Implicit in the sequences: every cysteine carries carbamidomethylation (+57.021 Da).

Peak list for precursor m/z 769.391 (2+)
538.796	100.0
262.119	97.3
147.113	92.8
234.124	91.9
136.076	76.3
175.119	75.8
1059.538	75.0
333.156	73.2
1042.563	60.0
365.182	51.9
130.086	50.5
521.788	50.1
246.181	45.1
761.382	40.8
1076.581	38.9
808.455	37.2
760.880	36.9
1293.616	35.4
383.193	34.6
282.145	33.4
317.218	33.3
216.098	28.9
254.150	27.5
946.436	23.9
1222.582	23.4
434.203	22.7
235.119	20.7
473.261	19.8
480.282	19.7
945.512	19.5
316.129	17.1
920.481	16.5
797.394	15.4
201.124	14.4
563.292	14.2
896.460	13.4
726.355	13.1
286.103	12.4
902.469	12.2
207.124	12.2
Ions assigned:
175.119 → y1
1076.581 → y9
538.796 → y9++
262.119 → b2
333.156 → b3
316.129 → b3-NH3
234.124 → a2
760.880 → precursor-NH3++
136.076 → imm Y
761.382 → precursor-NH3++ isotope
Sequence: NFAEPGSEVYLRR, probability 0.90
Modified residues: none
Theoretical neutral mass: 1536.7685 Da
Matched intensity: 41%
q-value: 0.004
Protein: Glycogen debranching enzyme (AGL, P35573)
Location: 470-482
Taxon: Homo sapiens
Order not shown by the fragments: N1-F2, P5-R12

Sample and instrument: This sample is of Homo sapiens origin. Recorded for this sample: strain: HEK293T expressing RUNX1-Clu-Myc; genotype: overexpression of RUNX1-Clu-Myc; treatment: MG132 then Lanatoside C; dose: MG132 5 µM; time: MG132 1 h, then Lanatoside C 6 h. Proteins were cut into peptides with trypsin. Instrument and fragmentation method: Orbitrap Fusion Lumos, HCD.